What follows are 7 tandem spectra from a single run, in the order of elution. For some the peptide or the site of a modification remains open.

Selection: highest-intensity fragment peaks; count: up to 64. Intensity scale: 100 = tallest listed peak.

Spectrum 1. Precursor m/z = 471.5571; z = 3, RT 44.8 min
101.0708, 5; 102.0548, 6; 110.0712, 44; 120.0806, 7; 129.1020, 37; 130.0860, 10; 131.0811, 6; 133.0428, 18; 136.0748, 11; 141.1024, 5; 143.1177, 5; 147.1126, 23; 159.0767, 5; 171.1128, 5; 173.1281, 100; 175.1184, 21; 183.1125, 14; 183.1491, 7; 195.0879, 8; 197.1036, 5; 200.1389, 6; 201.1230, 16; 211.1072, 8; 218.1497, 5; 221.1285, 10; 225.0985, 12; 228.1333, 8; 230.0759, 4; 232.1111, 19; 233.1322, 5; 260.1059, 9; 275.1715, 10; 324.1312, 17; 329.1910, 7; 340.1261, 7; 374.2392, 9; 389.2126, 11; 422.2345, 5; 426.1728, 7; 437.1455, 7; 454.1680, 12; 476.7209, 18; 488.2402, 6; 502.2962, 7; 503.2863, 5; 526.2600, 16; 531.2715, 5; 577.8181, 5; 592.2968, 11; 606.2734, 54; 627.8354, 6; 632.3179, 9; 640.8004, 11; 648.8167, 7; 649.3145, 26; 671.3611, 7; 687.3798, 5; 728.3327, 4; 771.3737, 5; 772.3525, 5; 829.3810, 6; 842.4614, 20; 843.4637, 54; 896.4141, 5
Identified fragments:
173.1281	a2
606.2734	y10 2+
175.1184	y1
133.0428	imm. C(cam)
476.7209	y8 2+
526.2600	y9 2+
201.1230	b2
183.1125	b2-H2O
136.0748	imm. Y
329.1910	y3
772.3525	y7-NH3
771.3737	y7-H2O
First choice: SIC[Carbamidomethyl]VYC[Carbamidomethyl]GSRPGR with an M+1 precursor
P(correct): 85%
PTMs: carbamidomethylation on C3 and carbamidomethylation on C6; Calculated monoisotopic mass: 1410.6496 Da; Bonds covered: 5 of 11; Stretches of unproven order: S1-I2, Y5-R9, P10-G11

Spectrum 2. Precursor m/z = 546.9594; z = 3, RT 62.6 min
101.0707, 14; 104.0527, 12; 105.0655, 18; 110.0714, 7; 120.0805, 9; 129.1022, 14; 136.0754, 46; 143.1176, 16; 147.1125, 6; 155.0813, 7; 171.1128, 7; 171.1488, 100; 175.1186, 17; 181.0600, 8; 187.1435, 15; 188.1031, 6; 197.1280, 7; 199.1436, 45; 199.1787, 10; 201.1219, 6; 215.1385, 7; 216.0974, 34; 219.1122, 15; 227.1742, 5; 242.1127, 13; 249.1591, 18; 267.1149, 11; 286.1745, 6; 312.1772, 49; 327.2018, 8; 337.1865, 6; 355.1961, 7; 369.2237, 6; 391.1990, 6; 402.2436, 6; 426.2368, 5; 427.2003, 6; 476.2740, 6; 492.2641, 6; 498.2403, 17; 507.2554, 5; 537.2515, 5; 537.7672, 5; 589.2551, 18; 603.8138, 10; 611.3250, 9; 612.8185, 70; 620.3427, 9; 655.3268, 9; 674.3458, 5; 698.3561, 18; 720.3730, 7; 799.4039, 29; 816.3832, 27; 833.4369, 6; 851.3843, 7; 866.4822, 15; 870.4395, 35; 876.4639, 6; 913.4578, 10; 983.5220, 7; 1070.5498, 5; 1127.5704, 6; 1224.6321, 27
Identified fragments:
171.1488	a2
612.8185	y12 2+
312.1772	y2
199.1436	b2
870.4395	y8
216.0974	internal-SQ
799.4039	y7
1224.6321	y12
698.3561	y6
175.1186	y1
498.2403	y4
101.0707	imm. Q
242.1127	internal-PGS
603.8138	y12-H2O 2+
611.3250	y5
355.1961	internal-PGSI
110.0714	imm. H
983.5220	y9
155.0813	internal-PG
1127.5704	y11
188.1031	internal-SQ-CO
201.1219	internal-SI
391.1990	y7-H2O 2+
286.1745	b3
492.2641	y9 2+
427.2003	y3
1070.5498	y10
426.2368	internal-PGSIA
First choice: VVSQPGSIATSIADHR with an M+1 precursor
P(correct): 99%
PTMs: none; Calculated monoisotopic mass: 1636.8533 Da; Bonds covered: 14 of 15; Stretches of unproven order: none

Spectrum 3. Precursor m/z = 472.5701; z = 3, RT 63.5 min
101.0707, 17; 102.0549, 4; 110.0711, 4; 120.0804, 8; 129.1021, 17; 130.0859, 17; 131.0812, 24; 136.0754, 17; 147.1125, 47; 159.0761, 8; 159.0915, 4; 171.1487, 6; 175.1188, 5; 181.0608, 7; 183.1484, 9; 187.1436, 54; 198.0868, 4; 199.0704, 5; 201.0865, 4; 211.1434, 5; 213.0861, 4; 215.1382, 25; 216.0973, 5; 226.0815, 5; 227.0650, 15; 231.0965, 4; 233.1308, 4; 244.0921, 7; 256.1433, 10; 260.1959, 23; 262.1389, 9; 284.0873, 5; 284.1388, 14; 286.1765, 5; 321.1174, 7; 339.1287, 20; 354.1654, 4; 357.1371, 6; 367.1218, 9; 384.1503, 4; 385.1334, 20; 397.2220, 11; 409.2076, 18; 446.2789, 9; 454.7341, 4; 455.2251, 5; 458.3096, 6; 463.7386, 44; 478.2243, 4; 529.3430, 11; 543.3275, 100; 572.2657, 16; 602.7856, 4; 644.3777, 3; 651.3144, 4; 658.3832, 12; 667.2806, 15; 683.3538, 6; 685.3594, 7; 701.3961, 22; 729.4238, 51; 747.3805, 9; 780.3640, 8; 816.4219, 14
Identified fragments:
183.1484	a2
120.0804	imm. F
175.1188	y1
211.1434	b2
651.3144	y11 2+
102.0549	imm. E
478.2243	y4
110.0711	imm. H
602.7856	y10 2+
First choice: IPLAEEFHDTSR with an M+1 precursor
P(correct): 25%
Not ruled out: TIQELM[Oxidation]GHNDIK with an M+1 precursor [10%]
Another sequence also explains some of the peaks.

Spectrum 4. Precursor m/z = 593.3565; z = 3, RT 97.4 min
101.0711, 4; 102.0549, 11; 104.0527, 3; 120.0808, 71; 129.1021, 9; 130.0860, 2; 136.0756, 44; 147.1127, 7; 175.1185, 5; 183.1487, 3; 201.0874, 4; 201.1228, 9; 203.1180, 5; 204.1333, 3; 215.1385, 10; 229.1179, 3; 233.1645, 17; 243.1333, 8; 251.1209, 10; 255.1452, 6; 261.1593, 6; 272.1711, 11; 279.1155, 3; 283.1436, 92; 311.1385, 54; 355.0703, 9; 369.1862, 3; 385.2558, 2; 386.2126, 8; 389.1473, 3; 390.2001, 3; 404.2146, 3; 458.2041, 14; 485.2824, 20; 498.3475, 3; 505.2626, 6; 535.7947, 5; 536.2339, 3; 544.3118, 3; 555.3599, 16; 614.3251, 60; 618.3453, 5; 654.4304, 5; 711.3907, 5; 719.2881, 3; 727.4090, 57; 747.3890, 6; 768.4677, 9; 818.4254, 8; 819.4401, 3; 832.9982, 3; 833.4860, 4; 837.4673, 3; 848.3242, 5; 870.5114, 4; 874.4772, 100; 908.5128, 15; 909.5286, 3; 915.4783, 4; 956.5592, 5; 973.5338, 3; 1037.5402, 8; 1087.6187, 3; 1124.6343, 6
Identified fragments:
485.2824	y9 2+
555.3599	y5
272.1711	y2
102.0549	imm. E
215.1385	a2
768.4677	y14 2+
243.1333	b2
1124.6343	b10
255.1452	y2-NH3
654.4304	y6
175.1185	y1
870.5114	y8
498.3475	y4
832.9982	y15 2+
385.2558	y3
First choice: LETVRPIVSEVGLLPR
P(correct): 90%
PTMs: none; Calculated monoisotopic mass: 1777.0462 Da; Bonds covered: 10 of 15; Stretches of unproven order: T3-I7, S9-E10

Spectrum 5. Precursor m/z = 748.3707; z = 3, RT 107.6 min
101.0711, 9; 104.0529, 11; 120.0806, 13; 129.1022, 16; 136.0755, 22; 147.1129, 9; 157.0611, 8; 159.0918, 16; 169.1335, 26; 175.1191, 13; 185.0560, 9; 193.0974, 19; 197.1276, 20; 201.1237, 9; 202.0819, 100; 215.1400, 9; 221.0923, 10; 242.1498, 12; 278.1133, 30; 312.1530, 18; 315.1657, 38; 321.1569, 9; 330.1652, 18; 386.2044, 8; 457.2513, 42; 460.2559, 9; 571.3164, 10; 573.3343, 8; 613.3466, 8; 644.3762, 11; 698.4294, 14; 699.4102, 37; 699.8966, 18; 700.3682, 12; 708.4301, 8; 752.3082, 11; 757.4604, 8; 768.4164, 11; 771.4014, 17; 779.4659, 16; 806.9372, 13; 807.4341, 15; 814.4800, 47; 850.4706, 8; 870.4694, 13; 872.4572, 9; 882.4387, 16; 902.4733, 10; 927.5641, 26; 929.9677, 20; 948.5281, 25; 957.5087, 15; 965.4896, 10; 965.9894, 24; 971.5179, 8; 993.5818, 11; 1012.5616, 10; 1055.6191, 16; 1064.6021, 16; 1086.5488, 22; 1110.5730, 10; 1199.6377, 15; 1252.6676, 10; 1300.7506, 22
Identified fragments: no assignments
First choice: not identified

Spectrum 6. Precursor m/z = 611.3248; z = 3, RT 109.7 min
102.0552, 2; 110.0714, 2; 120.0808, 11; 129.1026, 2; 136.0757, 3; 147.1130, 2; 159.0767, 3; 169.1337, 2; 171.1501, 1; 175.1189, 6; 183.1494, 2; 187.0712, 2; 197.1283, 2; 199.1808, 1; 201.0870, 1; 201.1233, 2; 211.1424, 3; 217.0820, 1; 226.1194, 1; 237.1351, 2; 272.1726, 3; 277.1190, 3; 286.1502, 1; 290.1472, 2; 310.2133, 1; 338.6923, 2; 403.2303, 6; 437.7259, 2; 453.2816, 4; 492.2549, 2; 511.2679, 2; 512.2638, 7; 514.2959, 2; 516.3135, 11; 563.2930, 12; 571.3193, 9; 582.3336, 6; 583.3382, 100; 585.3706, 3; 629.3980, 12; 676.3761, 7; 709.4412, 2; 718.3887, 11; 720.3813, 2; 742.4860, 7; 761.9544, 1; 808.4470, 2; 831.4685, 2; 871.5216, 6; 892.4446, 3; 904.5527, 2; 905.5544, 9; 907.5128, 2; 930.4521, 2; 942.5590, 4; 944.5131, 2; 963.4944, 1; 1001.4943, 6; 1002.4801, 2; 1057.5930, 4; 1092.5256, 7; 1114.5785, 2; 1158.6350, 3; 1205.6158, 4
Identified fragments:
718.3887	y6
120.0808	imm. F
571.3193	y5
1001.4943	b10
175.1189	y1
272.1726	y2
159.0767	a2
930.4521	b9
102.0552	imm. E
187.0712	b2
514.2959	y4
1114.5785	b11
831.4685	y7
First choice: DAGK[Carbamidomethyl]VSLSDAIFGLEPR
P(correct): 60%
Not ruled out: DAGKVSLSD[Carbamidomethyl]AIFGLEPR [5%]
Same sequence; the site is what is uncertain.

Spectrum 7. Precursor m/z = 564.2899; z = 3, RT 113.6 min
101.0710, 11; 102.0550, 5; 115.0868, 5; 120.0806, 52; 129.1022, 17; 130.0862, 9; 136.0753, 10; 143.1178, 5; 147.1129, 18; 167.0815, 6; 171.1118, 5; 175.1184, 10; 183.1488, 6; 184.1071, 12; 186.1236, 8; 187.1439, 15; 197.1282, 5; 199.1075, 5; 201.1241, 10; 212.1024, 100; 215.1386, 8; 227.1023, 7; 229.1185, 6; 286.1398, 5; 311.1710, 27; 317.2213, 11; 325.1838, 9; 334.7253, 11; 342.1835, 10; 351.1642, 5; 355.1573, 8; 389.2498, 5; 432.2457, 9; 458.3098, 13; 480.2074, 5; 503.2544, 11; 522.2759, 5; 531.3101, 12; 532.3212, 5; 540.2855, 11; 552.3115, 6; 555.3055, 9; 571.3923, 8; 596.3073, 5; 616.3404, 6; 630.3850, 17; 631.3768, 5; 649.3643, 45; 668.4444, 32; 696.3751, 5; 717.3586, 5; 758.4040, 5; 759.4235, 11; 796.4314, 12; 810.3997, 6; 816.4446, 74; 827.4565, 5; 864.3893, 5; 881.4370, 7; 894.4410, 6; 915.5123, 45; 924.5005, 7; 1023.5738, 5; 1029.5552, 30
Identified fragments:
120.0806	imm. F
649.3643	y5
796.4314	y6
101.0710	imm. Q
540.2855	b5
175.1184	y1
136.0753	imm. Y
342.1835	b3
325.1838	y5 2+
355.1573	internal-PEQ
186.1236	y3-H2O 2+
924.5005	y7
552.3115	y4
894.4410	b8
389.2498	y3
522.2759	b5-H2O
102.0550	imm. E
First choice: PMLPTPEQFPYTLR with an M+1 precursor
P(correct): 90%
PTMs: none; Calculated monoisotopic mass: 1688.8596 Da; Bonds covered: 8 of 13; Stretches of unproven order: P1-L3, P4-T5, P6-E7, T12-L13

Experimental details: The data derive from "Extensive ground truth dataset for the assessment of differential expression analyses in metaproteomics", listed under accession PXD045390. A ground-truth metaproteomics dataset built to benchmark statistical methods for differential protein abundance. Six microbes were grown in biological quadruplicate under one or two conditions (temperature, light, medium, or closely related strains) and their peptides were mixed at defined ratios into three background matrices (mouse feces, sterile corn root, gnotobiotic mouse feces), giving 13 mixes of different complexity in quadruplicate; pure cultures were also measured. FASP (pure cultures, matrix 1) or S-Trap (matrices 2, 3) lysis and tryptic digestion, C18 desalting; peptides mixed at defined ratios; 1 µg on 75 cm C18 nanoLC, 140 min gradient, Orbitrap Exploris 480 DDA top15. Protease used: trypsin. The instrument in this experiment was Orbitrap Exploris 480; ions were fragmented by HCD.